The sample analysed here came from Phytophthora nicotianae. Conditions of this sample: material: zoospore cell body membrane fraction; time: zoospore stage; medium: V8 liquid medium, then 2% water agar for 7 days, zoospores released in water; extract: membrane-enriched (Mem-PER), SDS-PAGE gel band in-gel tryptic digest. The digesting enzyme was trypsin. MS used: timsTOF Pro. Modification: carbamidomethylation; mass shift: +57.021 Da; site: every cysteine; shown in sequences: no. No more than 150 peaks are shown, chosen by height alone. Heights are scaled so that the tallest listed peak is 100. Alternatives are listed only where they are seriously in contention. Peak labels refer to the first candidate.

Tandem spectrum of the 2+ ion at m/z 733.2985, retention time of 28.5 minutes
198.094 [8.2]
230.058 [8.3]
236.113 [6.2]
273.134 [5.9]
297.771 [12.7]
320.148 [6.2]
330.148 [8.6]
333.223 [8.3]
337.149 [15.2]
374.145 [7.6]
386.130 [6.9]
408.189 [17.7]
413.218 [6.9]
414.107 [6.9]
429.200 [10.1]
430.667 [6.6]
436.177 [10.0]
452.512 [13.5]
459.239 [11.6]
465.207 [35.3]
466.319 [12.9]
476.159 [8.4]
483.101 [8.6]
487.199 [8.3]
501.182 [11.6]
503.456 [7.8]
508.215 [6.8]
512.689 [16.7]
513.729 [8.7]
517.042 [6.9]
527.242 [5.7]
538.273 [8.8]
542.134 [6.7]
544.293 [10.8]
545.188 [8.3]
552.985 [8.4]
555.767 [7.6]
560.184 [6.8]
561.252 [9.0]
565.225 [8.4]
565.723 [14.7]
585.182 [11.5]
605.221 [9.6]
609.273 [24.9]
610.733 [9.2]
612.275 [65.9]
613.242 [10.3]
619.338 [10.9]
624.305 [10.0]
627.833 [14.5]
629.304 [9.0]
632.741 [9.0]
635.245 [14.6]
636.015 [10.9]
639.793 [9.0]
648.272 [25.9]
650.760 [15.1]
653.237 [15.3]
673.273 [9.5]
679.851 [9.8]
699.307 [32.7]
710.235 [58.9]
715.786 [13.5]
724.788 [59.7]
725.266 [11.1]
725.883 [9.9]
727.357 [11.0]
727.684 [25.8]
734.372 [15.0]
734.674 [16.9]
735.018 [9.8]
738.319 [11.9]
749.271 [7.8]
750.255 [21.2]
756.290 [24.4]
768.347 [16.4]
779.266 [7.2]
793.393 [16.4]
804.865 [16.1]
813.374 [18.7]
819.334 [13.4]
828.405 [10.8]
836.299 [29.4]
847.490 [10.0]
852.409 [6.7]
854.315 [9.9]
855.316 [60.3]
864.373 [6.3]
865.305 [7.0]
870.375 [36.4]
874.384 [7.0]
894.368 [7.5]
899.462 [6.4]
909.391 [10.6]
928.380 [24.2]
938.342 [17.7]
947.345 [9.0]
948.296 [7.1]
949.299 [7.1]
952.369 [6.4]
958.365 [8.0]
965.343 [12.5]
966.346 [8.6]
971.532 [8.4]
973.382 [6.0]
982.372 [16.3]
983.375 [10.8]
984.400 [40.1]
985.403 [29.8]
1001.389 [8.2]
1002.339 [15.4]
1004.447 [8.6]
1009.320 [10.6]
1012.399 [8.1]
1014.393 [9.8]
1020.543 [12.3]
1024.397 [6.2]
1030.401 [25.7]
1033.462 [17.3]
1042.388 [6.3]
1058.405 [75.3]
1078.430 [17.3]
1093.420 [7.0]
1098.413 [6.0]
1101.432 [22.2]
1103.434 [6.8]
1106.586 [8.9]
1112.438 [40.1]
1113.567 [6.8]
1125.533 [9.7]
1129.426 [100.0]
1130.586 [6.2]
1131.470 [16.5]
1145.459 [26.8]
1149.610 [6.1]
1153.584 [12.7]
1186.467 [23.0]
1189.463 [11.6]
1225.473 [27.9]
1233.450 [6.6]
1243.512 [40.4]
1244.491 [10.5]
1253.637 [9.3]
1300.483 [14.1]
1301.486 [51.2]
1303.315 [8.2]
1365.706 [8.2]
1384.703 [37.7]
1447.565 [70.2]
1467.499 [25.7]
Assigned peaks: 337.149 is y4, 408.189 is y5, 465.207 is y6, 612.275 is y7, 699.307 is y8, 870.375 is y11, 984.400 is y13, 653.237 is b7, 854.315 is b10, 1001.389 is b11, 1058.405 is b12, 1129.426 is b13, 1186.467 is b14, 1300.483 is b16, 738.319 is y9-H2O, 909.391 is y12-H2O, 749.271 is b9-H2O, 836.299 is b10-H2O, 1225.473 is b15-H2O, 973.382 is a11, 1030.401 is a12, 1101.432 is a13, 724.788 is prec-NH3^2+, 985.403 is y13 iso1
Candidate: FSSCGGGGGSFGAGGGF
Confidence: 0.99
Other candidates: none in contention
Modified residues: only the fixed ones; Molecular formula: C62H84N18O22S; Share of listed intensity explained: 30%; Cleavages seen: 10 of 16; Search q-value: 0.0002; Protein match: Keratin, type II cytoskeletal 1 (KRT1, P04264); Protein positions: 46-62; Species: Homo sapiens; Precursor neutral mass: 1464.582 Da; Residues the ladder does not order: F1-C4